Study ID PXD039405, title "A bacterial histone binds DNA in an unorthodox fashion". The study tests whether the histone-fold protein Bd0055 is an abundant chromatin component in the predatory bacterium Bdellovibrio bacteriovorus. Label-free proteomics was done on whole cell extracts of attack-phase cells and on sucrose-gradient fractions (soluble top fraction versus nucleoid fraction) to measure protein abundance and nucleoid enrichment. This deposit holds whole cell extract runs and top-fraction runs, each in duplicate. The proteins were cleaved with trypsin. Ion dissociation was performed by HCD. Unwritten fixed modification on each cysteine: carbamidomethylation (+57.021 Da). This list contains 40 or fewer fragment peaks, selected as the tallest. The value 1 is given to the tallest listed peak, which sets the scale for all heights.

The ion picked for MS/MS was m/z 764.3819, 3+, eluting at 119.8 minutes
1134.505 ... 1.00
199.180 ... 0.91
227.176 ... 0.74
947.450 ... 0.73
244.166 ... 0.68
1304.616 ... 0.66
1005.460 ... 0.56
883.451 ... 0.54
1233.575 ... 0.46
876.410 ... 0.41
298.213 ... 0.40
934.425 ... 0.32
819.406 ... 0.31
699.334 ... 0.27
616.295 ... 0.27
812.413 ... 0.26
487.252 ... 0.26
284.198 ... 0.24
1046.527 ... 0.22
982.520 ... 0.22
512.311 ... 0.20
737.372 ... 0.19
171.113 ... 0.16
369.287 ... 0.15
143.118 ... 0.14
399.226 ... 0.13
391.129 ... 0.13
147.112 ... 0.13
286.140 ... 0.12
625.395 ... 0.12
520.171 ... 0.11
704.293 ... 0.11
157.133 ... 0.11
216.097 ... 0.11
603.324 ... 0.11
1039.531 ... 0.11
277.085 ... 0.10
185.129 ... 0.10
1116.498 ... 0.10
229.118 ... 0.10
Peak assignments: 147.112: y1, 244.166: y2, 487.252: y5, 616.295: y6, 876.410: y8, 947.450: y9, 1046.527: y10, 227.176: b2, 284.198: b3, 512.311: b5, 625.395: b6, 699.334: y7-CH4SO, 812.413: y8-CH4SO, 883.451: y9-CH4SO, 982.520: y10-CH4SO, 199.180: a2, 143.118: internal-IG-CO, 157.133: internal-AI-CO, 171.113: internal-IG, 185.129: internal-AI, 216.097: internal-TN, 229.118: internal-ID, 277.085: internal-M(ox)E, 286.140: internal-GID, 391.129: internal-M(ox)EGG, 399.226: internal-IGID
Ranked matches:
#1 IIGIDLGTTNSCVAIM(ox)EGGEPK (confidence 0.99)
PTMs: oxidation on M16; Mass error: +2.3 ppm; Intensity explained: 62%; Taxon: Bdellovibrio bacteriovorus; Measured neutral mass: 2290.124 Da; Order taken from the database: I4-D5, G7-C12, I15-M16, G18-E20